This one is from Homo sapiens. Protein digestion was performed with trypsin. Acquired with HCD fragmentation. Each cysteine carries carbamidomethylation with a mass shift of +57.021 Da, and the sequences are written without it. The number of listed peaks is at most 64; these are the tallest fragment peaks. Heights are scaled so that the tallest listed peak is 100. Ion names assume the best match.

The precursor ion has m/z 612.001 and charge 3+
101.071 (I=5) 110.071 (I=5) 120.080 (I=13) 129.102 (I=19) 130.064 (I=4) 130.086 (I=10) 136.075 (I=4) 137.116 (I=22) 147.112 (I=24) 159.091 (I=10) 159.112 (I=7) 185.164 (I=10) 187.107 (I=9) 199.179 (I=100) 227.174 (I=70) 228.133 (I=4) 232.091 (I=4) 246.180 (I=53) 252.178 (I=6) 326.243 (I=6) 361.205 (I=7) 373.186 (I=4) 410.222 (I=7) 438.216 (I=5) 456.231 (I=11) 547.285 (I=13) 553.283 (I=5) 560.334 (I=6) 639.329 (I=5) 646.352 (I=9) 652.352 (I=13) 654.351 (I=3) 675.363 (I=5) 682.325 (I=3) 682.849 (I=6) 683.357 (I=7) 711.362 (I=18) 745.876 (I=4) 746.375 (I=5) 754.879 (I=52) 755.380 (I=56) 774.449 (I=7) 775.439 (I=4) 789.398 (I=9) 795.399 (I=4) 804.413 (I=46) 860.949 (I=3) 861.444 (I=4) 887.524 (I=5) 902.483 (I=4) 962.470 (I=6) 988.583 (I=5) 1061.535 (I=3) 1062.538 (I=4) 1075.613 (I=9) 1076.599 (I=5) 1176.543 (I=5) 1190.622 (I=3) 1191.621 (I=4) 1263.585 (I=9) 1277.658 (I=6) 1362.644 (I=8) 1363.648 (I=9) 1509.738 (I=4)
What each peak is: [(147.112, "y1"), (246.180, "y2"), (361.205, "y3"), (547.285, "y4"), (646.352, "y5"), (774.449, "y6"), (887.524, "y7"), (988.583, "y8"), (1075.613, "y9"), (1190.622, "y10"), (1277.658, "y11"), (639.329, "y11²⁺"), (682.849, "y12²⁺"), (711.362, "y13²⁺"), (754.879, "y14²⁺"), (804.413, "y15²⁺"), (860.949, "y16²⁺"), (227.174, "b2"), (326.243, "b3"), (129.102, "y1-H2O"), (130.086, "y1-NH3"), (745.876, "y14-H2O²⁺"), (746.375, "y14-NH3²⁺"), (795.399, "y15-H2O²⁺"), (199.179, "a2"), (159.112, "int(VS-CO)"), (187.107, "int(VS)"), (232.091, "int(SGS)"), (159.091, "Imm-W"), (683.357, "y12²⁺ iso1"), (755.380, "y14²⁺ iso1"), (861.444, "y16²⁺ iso1"), (1191.621, "y10 iso1")]
Candidate sequences:
  LLVSGSSDSTLKVWDVK	99%
Calculated mass: 1832.9884 Da; Protein: Notchless protein homolog 1 (NLE1, Q9NVX2); Location: 428-444; Species: Homo sapiens; Order taken from the database: none